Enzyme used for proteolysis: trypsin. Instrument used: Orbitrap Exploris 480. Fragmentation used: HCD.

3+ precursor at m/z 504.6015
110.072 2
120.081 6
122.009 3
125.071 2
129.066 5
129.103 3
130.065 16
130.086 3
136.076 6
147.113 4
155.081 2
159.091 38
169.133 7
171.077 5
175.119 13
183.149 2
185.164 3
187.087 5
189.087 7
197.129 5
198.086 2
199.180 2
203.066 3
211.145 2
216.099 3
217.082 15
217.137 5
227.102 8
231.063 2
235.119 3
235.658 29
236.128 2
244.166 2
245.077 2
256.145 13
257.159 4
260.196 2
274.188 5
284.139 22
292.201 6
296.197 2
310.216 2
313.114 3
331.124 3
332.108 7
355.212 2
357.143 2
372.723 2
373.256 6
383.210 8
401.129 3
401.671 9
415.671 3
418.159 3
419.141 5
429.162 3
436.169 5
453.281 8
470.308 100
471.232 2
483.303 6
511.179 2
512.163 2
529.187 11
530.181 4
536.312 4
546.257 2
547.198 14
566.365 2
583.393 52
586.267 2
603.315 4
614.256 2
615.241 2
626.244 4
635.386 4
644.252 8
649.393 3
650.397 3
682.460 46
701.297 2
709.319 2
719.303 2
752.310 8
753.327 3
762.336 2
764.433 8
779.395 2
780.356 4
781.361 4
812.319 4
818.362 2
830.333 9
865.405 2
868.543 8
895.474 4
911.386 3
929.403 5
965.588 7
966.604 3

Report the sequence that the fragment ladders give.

Precursor neutral mass is 1510.783 Da (m/z 504.6015, charge state 3+).

y ladder (C-terminus first), start = water + proton (19.018):
y1 175.119: +156.101 = R
y2 274.188: +99.069 = V
y3 373.256: +99.068 = V
y4 470.308: +97.052 = P
y5 583.393: +113.085 = L/I
y6 682.460: +99.067 = V
y7 868.543: +186.083 = W
y8 965.588: +97.045 = P
From the final y ion to the whole peptide (MH+): 546.20 = a gap that this step does not resolve

b series (read from the N-terminus; start 1.007, a proton):
b2 217.082: +216.075 = possibly D + T, or E + S
b3 332.108: +115.026 = D
b4 419.141: +87.033 = S
b5 547.198: +128.057 = Q
b6 644.252: +97.054 = P
b7 830.333: +186.081 = W
b8 929.403: +99.070 = V

Partial sequence: <gap 216.075>DSQPWVLPVVR. Mass does not tell L from I, so L stands for either.

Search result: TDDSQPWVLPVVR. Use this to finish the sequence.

216.075 = TD (calculated 216.075)
Total: 1510.778 Da calculated, 1510.783 Da from the precursor.

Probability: 99%
Annotation:
175.119: y1 +R
274.188: y2 +V
373.256: y3 +V
470.308: y4 +P
235.658: y4^2
583.393: y5 +L
292.201: y5^2
682.460: y6 +V
868.543: y7 +W
965.588: y8 +P
483.303: y8^2
217.082: b2 +TD
332.108: b3 +D
419.141: b4 +S
547.198: b5 +Q
644.252: b6 +P
830.333: b7 +W
929.403: b8 +V
257.159: y2-NH3
453.281: y4-NH3
566.365: y5-NH3
401.129: b4-H2O
529.187: b5-H2O
626.244: b6-H2O
812.319: b7-H2O
911.386: b8-H2O
189.087: a2
169.133: internal PV-CO
183.149: internal LP-CO
197.129: internal PV
198.086: internal SQ-H2O
203.066: internal DS
211.145: internal LP
216.099: internal SQ
231.063: internal DD
256.145: internal PW-CO
284.139: internal PW
296.197: internal PVV
313.114: internal DSQ-H2O
331.124: internal DSQ
383.210: internal PWV
159.091: imm. W